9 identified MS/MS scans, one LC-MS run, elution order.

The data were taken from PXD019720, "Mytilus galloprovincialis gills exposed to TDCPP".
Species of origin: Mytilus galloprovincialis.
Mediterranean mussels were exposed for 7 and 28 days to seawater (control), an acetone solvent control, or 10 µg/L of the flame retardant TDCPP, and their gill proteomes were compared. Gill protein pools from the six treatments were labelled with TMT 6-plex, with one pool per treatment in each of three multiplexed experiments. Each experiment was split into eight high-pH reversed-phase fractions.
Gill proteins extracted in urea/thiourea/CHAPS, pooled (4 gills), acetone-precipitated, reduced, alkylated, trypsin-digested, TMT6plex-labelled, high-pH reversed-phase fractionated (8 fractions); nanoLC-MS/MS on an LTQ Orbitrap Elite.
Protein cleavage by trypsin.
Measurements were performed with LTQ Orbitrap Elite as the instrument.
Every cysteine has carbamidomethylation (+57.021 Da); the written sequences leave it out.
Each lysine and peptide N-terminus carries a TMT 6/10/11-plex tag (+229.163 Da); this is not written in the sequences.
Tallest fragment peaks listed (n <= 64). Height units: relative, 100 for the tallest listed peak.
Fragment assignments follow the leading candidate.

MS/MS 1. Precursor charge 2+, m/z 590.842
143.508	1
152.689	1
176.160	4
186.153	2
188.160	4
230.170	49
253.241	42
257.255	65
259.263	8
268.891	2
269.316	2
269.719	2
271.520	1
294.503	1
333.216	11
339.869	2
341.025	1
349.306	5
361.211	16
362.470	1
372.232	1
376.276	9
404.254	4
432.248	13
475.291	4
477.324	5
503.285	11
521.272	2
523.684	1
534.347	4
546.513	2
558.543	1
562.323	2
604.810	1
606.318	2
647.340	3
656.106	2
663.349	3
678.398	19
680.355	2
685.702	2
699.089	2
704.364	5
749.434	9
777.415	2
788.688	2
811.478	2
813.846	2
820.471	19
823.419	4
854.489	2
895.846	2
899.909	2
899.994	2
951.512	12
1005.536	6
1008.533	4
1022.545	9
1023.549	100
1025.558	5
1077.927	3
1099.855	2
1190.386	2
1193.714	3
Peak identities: 376.276 y1, 477.324 y2, 534.347 y3, 678.398 y5, 749.434 y6, 820.471 y7, 361.211 b1, 432.248 b2, 503.285 b3, 647.340 b5, 704.364 b6, 333.216 a1, 404.254 a2, 475.291 a3, 230.170 tag ion
Suggested sequence: MAASGGTK
Match probability: 99%
Also possible: nothing close
Monoisotopic mass: 1179.6687 Da; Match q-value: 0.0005; Order not fixed by the main ion series: S4-G5

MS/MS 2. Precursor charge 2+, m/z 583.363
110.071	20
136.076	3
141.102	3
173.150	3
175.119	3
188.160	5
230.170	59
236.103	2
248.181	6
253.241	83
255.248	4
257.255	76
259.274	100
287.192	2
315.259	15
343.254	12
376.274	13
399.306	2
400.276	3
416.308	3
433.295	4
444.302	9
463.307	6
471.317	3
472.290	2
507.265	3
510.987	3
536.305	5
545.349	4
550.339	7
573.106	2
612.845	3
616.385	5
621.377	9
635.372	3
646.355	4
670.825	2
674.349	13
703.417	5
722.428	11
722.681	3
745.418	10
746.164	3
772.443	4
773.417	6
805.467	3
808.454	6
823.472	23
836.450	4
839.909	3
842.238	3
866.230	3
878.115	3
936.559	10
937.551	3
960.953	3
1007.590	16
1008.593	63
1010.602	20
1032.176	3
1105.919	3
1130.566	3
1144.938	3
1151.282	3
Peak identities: 376.274 y1, 463.307 y2, 550.339 y3, 621.377 y4, 722.428 y5, 823.472 y6, 343.254 b1, 444.302 b2, 545.349 b3, 616.385 b4, 703.417 b5, 805.467 y6-H2O, 772.443 b6-H2O, 315.259 a1, 416.308 a2, 230.170 tag ion
Suggested sequence: LTTASSK
Match probability: 99%
Also possible: nothing close
Monoisotopic mass: 1164.7120 Da; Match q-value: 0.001; Protein's organism: Mytilus galloprovincialis; Order not fixed by the main ion series: none
Another precursor seems to contribute: GLCGGVHSNVCK, charge 3, m/z 582.64; its peaks: 400.276 b2, 536.305 y2, 635.372 y3, 674.349 b5, 773.417 b6, 836.450 y5

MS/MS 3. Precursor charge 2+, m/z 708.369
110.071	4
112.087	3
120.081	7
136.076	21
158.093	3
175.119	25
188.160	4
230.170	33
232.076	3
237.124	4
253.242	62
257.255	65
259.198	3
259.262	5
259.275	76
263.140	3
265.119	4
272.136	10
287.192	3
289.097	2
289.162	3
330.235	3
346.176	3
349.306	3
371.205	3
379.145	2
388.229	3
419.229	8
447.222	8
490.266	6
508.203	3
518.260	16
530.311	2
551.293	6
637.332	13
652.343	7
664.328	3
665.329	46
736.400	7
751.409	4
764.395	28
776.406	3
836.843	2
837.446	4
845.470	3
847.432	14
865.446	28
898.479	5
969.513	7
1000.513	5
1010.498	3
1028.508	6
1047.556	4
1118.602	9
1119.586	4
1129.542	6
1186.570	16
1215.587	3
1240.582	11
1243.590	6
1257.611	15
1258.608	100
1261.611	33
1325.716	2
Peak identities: 175.119 y1, 289.162 y2, 388.229 y3, 551.293 y4, 652.343 y5, 751.409 y6, 898.479 y7, 969.513 y8, 1129.542 y9, 287.192 b1, 447.222 b2, 518.260 b3, 665.329 b4, 764.395 b5, 865.446 b6, 1028.508 b7, 158.093 y1-NH3, 272.136 y2-NH3, 371.205 y3-NH3, 847.432 b6-H2O, 1010.498 b7-H2O, 259.198 a1, 419.229 a2, 490.266 a3, 637.332 a4, 736.400 a5, 837.446 a6, 1000.513 a7, 379.145 int. CAF, 112.087 imm R-NH3, 120.081 imm F, 136.076 imm Y, 230.170 tag ion
Suggested sequence: GCAFVTYVNR
Match probability: 99%
Also possible: nothing close
Monoisotopic mass: 1414.7230 Da; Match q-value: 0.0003; Protein's organism: Mytilus galloprovincialis; Order not fixed by the main ion series: none

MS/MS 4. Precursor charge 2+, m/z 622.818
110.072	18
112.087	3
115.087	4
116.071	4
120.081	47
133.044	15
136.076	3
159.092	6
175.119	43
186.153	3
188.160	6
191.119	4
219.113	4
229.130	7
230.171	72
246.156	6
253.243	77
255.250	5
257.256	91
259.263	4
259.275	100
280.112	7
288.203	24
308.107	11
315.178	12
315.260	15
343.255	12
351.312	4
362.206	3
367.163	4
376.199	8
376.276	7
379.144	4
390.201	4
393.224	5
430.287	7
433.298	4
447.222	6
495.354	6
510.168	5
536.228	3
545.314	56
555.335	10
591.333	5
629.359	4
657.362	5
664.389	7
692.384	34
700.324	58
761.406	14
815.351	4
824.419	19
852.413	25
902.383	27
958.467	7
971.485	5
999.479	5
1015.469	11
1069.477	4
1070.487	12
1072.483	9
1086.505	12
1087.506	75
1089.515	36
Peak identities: 175.119 y1, 246.156 y2, 393.224 y3, 700.324 y5, 815.351 y6, 902.383 y7, 343.255 b1, 430.287 b2, 545.314 b3, 692.384 b4, 852.413 b5, 999.479 b6, 229.130 y2-NH3, 376.199 y3-NH3, 536.228 y4-NH3, 315.260 a1, 664.389 a4, 824.419 a5, 971.485 a6, 379.144 int. CFA, 510.168 int. SDFC, 112.087 imm R-NH3, 120.081 imm F, 133.044 imm C(cam), 230.171 tag ion
Suggested sequence: ISDFCFAR
Match probability: 99%
Also possible: nothing close
Monoisotopic mass: 1243.6222 Da; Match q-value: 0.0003; Protein's organism: Mytilus galloprovincialis; Order not fixed by the main ion series: none

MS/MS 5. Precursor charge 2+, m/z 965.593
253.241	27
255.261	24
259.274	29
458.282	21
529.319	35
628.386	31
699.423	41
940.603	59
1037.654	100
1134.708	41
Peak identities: 940.603 y7, 1037.654 y8, 1134.708 y9, 458.282 b2, 529.319 b3, 628.386 b4, 699.423 b5
Suggested sequence: LDAVAPPPPPTAVVK
Match probability: 99%
Also possible: nothing close
Monoisotopic mass: 1929.1705 Da; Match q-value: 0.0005; Protein's organism: Mytilus galloprovincialis; Order not fixed by the main ion series: L1-D2, P9-K15

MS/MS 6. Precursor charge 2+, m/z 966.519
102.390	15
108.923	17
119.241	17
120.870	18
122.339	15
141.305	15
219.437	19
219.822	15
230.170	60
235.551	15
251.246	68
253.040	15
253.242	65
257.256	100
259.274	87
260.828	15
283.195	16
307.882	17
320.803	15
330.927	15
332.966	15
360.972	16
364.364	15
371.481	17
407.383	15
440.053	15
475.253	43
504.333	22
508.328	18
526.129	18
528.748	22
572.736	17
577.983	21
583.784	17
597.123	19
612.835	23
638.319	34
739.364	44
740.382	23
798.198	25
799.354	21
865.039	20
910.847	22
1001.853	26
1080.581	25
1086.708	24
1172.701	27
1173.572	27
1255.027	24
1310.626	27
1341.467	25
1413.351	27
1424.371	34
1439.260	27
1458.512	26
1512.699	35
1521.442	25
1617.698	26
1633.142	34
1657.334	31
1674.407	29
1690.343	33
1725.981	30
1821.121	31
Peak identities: 504.333 y2, 1080.581 y7, 475.253 b2, 638.319 b3, 739.364 b4, 230.170 tag ion
Suggested sequence: NMYTISFQDVQK
Match probability: 90%
Also possible: nothing close
Monoisotopic mass: 1931.0228 Da; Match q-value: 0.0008; Protein's organism: Mytilus galloprovincialis; Order not fixed by the main ion series: N1-M2, S6-V10, Q11-K12

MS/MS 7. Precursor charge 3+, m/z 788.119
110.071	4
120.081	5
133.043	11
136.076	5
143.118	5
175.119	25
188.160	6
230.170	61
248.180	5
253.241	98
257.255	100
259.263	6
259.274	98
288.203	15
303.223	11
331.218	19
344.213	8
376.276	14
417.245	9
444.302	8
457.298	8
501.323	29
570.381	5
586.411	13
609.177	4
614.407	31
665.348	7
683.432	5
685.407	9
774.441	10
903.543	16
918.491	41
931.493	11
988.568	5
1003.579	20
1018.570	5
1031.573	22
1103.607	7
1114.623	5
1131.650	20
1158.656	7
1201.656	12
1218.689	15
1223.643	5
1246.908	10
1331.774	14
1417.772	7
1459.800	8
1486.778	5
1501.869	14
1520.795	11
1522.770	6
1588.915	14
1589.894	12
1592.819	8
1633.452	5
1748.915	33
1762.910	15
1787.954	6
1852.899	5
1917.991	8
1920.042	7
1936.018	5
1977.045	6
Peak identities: 175.119 y1, 288.203 y2, 417.245 y3, 903.543 y5, 1018.570 y6, 1131.650 y7, 1218.689 y8, 1331.774 y9, 1501.869 y11, 1588.915 y12, 331.218 b1, 444.302 b2, 501.323 b3, 614.407 b4, 774.441 b5, 918.491 b7, 1031.573 b8, 1459.800 b12, 1114.623 y7-NH3, 1201.656 y8-NH3, 303.223 a1, 586.411 a4, 1003.579 a8, 133.043 imm C(cam), 230.170 tag ion
Suggested sequence: TLGICSGLLSLDKEELR
Match probability: 99%
Also possible: nothing close
Monoisotopic mass: 2361.3343 Da; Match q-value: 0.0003; Protein's organism: Mytilus galloprovincialis; Order not fixed by the main ion series: K13-E14

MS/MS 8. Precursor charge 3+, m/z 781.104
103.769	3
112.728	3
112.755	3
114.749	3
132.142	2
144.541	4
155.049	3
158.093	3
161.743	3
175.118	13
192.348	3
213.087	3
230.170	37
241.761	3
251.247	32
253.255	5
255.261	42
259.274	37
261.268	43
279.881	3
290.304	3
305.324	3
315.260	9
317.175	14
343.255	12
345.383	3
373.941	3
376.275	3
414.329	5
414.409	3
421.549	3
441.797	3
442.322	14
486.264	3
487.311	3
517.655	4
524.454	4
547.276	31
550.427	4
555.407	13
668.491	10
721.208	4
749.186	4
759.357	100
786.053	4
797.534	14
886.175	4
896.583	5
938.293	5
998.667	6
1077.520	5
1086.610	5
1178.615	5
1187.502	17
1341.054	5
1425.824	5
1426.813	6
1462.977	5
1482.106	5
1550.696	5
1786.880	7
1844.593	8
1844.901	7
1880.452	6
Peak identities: 175.118 y1, 547.276 y3, 759.357 y5, 1187.502 y9, 1786.880 y12, 343.255 b1, 442.322 b2, 555.407 b3, 668.491 b4, 797.534 b5, 158.093 y1-NH3, 315.260 a1, 414.329 a2, 230.170 tag ion
Suggested sequence: LVILEKPSEDPDWWR
Match probability: 99%
Also possible: nothing close
Monoisotopic mass: 2340.2884 Da; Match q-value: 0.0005; Protein's organism: Mytilus galloprovincialis; Order not fixed by the main ion series: P7-D10, P11-D12

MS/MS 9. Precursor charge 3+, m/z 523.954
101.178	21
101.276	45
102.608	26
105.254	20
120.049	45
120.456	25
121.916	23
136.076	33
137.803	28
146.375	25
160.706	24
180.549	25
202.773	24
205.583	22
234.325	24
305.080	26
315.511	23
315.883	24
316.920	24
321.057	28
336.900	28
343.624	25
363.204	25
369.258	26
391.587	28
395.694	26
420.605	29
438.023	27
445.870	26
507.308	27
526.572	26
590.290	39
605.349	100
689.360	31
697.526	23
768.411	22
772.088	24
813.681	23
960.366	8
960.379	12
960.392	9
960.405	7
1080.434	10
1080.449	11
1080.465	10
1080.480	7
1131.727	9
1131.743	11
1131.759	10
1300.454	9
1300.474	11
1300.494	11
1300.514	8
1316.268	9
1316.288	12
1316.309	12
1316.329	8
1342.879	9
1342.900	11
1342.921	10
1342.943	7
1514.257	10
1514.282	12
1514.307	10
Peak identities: 590.290 y5, 689.360 y6, 605.349 b3, 768.411 b4, 136.076 imm Y
Suggested sequence: LFDYLVDSVNR
Match probability: 90%
Also possible: nothing close
Monoisotopic mass: 1568.8401 Da; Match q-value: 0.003; Protein's organism: Mytilus galloprovincialis; Order not fixed by the main ion series: L1-D3, D7-R11